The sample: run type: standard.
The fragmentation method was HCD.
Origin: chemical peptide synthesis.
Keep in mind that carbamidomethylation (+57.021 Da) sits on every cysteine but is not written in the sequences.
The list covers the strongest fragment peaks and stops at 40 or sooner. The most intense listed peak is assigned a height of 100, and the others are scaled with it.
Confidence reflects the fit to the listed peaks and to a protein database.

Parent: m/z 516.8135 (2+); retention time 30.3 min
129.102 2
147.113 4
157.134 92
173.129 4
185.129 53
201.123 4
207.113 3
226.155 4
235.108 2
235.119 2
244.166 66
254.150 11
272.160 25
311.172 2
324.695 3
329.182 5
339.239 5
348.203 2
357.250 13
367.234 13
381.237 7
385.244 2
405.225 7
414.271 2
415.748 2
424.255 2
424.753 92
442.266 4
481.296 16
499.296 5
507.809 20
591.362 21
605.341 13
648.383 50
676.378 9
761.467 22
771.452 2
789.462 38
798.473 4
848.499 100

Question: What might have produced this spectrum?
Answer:
1. AISLGPHIPK, probability 99%

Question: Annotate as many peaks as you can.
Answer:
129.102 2 y1-H2O
147.113 4 y1
157.134 92 a2
173.129 4 IS-CO internal
185.129 53 b2
201.123 4 IS internal
207.113 3 ?
226.155 4 y2-H2O
235.108 2 ?
235.119 2 PH internal
244.166 66 y2
254.150 11 b3-H2O
272.160 25 b3
311.172 2 ?
324.695 3 y6++
329.182 5 ?
339.239 5 y3-H2O
348.203 2 PHI internal
357.250 13 y3
367.234 13 b4-H2O
381.237 7 y7++
385.244 2 b4
405.225 7 LGPH internal
414.271 2 a5
415.748 2 y8-H2O++
424.255 2 b5-H2O
424.753 92 y8++
442.266 4 b5
481.296 16 y9++
499.296 5 ?
507.809 20 p-H2O++
591.362 21 y5
605.341 13 ?
648.383 50 y6
676.378 9 b7
761.467 22 y7
771.452 2 b8-H2O
789.462 38 b8
798.473 4 ?
848.499 100 y8

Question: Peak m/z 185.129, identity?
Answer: m/z 185.129 is identified as b2, representing the first 2 residues (AI), charge 1+.

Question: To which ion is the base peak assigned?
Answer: m/z 848.499: y8, the last 8 residues (SLGPHIPK), charge 1+.